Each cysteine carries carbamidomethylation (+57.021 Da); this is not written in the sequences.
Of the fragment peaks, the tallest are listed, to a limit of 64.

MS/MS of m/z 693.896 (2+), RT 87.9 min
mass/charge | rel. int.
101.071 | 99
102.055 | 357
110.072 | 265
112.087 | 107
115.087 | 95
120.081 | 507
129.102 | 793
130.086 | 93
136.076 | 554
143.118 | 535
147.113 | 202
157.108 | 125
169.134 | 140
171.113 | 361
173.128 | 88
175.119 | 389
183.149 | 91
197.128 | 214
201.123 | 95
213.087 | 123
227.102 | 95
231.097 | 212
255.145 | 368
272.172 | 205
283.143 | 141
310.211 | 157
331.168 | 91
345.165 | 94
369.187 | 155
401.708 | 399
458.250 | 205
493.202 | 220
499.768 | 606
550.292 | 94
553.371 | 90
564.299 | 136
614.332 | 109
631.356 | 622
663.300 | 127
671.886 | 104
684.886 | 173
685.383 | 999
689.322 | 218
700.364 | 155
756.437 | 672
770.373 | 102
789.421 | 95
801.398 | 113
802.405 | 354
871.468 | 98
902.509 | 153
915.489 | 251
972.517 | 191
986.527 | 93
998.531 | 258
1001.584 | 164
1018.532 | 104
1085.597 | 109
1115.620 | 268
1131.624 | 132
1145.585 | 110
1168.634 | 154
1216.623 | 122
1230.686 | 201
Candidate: RVLFDTGLVNPR (prob. 99%)
Modifications: none; Calculated monoisotopic mass: 1385.7779 Da; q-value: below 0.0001; Source protein: Nidogen-1 (Nid1, P10493); Organism: Mus musculus; Neutral mass: 1385.777 Da
What each peak is: 685.383 [prec-NH3++]; 756.437 [y(7)]; 631.356 [b(5)]; 120.081 [imm(F)]; 175.119 [y(1)]; 255.145 [y(2)-NH3]; 1115.620 [b(10)]; 272.172 [y(2)]; 1230.686 [y(11)]; 684.886 [prec-H2O++]; 1001.584 [b(9)]; 369.187 [y(3)-NH3]; 902.509 [b(8)]; 1131.624 [y(10)]; 157.108 [y(1)-H2O]; 614.332 [b(5)-NH3]; 112.087 [imm(R-NH3)]; 1018.532 [y(9)]; 871.468 [y(8)]; 789.421 [b(7)]

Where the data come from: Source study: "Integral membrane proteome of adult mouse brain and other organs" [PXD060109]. The sample material stems from Mus musculus. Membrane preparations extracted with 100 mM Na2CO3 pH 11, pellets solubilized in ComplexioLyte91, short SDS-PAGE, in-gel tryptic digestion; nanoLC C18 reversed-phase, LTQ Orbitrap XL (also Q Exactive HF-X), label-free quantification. The sample: genotype: wild type; material: bladder; extract: integral membrane fraction (carbonate-extracted); time: adult. Digestion enzyme: trypsin.